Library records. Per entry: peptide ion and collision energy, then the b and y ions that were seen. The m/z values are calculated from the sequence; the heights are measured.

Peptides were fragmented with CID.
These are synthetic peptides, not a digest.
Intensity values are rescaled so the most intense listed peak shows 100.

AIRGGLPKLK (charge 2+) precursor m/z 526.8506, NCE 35
147.113 1 (y1), 185.128 6 (b2), 228.140 1 (b5^2), 260.197 14 (y2), 328.229 2 (y6^2),
333.208 7 (b7^2), 341.230 6 (b3), 388.292 3 (y3), 397.256 7 (b8^2), 398.251 3 (b4),
453.798 100 (b9^2), 455.272 3 (b5), 485.345 14 (y4), 491.332 3 (y9^2), 568.357 44 (b6),
598.429 1 (y5), 655.450 1 (y6), 665.409 3 (b7), 712.472 5 (y7), 793.504 53 (b8),
868.573 1 (y8), 906.588 31 (b9)

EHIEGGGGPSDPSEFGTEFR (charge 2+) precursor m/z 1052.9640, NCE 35
322.187 3 (y2), 380.193 4 (b3), 451.230 2 (y3), 461.207 1 (b10^2), 509.235 2 (b4),
552.278 2 (y4), 566.257 1 (b5), 567.247 1 (b12^2), 609.299 8 (y5), 623.278 3 (b6),
636.281 1 (y11^2), 675.284 1 (b14^2), 680.300 4 (b7), 713.318 1 (y13^2), 737.321 6 (b8),
741.828 1 (y14^2), 756.367 14 (y6), 770.339 2 (y15^2), 798.850 1 (y16^2), 834.374 1 (b9),
863.371 2 (y17^2), 885.410 6 (y7), 919.913 7 (y18^2), 921.406 3 (b10), 972.442 1 (y8),
988.443 4 (y19^2), 1036.433 43 (b11), 1069.495 100 (y9), 1133.486 1 (b12), 1184.522 8 (y10),
1220.518 1 (b13), 1271.554 1 (y11), 1349.560 5 (b14), 1368.607 14 (y12), 1425.628 8 (y13),
1482.650 6 (y14), 1496.629 3 (b15), 1539.671 5 (y15), 1553.650 1 (b16), 1596.693 13 (y16),
1654.698 1 (b17), 1725.735 7 (y17), 1783.741 1 (b18), 1838.819 5 (y18), 1930.809 1 (b19)

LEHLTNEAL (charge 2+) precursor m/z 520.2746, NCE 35
203.139 4 (y2), 243.134 1 (b2), 247.142 1 (b4^2), 332.182 1 (y3), 380.193 2 (b3),
399.211 1 (y7^2), 419.209 5 (b7^2), 446.225 32 (y4), 454.727 100 (b8^2), 463.733 6 (y8^2),
493.277 4 (b4), 547.272 2 (y5), 594.325 3 (b5), 660.356 1 (y6), 708.367 2 (b6),
797.415 5 (y7), 837.410 13 (b7), 908.447 21 (b8), 926.458 1 (y8)

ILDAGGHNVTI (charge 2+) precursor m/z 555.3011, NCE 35
227.175 14 (b2), 233.150 31 (y2), 292.164 1 (y5^2), 320.674 1 (y6^2), 332.218 1 (y3),
342.202 11 (b3), 349.185 1 (y7^2), 389.696 1 (b8^2), 413.239 5 (b4), 439.230 8 (b9^2),
442.217 3 (y9^2), 446.261 1 (y4), 470.261 3 (b5), 489.754 100 (b10^2), 498.759 5 (y10^2),
527.282 1 (b6), 583.320 1 (y5), 640.341 3 (y6), 664.341 2 (b7), 697.363 13 (y7),
768.400 10 (y8), 778.384 2 (b8), 877.453 68 (b9), 883.427 46 (y9), 978.500 26 (b10),
996.511 3 (y10)

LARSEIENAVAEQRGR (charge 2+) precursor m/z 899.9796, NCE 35
341.230 11 (b3), 388.242 2 (y3), 428.262 6 (b4), 457.241 2 (b8^2), 500.768 5 (y9^2),
516.300 31 (y4), 542.293 1 (b10^2), 557.304 31 (b5), 577.812 1 (b11^2), 621.831 6 (y11^2),
642.333 2 (b12^2), 645.343 2 (y5), 670.388 7 (b6), 686.352 4 (y12^2), 706.362 1 (b13^2),
716.380 5 (y6), 729.868 24 (y13^2), 784.413 27 (b14^2), 799.431 78 (b7), 807.919 9 (y14^2),
812.924 78 (b15^2), 815.448 6 (y7), 843.438 6 (y15^2), 886.485 9 (y8), 913.474 16 (b8),
984.511 13 (b9), 1000.528 38 (y9), 1083.579 20 (b10), 1129.571 3 (y10), 1154.616 15 (b11),
1242.655 21 (y11), 1283.659 100 (b12), 1371.698 4 (y12), 1411.718 10 (b13), 1458.729 8 (y13),
1567.819 9 (b14), 1624.840 8 (b15)